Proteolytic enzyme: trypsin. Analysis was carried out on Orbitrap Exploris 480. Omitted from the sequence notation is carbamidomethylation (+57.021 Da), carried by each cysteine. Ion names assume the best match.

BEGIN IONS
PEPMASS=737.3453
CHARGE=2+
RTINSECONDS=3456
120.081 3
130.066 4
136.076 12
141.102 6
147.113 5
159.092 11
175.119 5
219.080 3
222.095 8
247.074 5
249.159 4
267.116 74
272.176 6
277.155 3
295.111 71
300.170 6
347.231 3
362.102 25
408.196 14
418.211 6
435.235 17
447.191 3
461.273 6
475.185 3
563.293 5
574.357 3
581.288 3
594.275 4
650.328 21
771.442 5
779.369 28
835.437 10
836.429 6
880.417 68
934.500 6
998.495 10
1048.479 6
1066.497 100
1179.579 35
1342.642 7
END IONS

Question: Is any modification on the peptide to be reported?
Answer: None to report.

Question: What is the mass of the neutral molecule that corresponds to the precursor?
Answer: That works out to 1472.676 Da: (m/z − 1.00728) × 2.

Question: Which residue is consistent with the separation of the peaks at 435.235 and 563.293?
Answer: The peaks are 128.058 apart, matching glutamine (Q) with residue mass 128.059.

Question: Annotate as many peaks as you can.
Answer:
  175.119 y1
  435.235 y3
  563.293 y4
  650.328 y5
  779.369 y6
  880.417 y7
  1066.497 y8
  1179.579 y9
  1342.642 y10
  295.111 b2
  408.196 b3
  594.275 b4
  418.211 y3-17
  1048.479 y8-18
  581.288 y9-18^2+
  267.116 a2
  249.159 YI-28 internal
  272.176 IW-28 internal
  277.155 YI internal
  300.170 IW internal
  136.076 immonium Y
  159.092 immonium W

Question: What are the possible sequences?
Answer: MYIWTESQPYR
ID confidence: 0.99

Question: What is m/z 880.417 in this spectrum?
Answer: m/z 880.417 is assigned as y7, that is, the last 7 residues (TESQPYR), charge 1+.

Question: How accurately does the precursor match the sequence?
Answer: m/z calculated: 737.3452. Resulting error: +0.1 ppm.

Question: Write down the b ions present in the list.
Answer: b2, b3 and b4.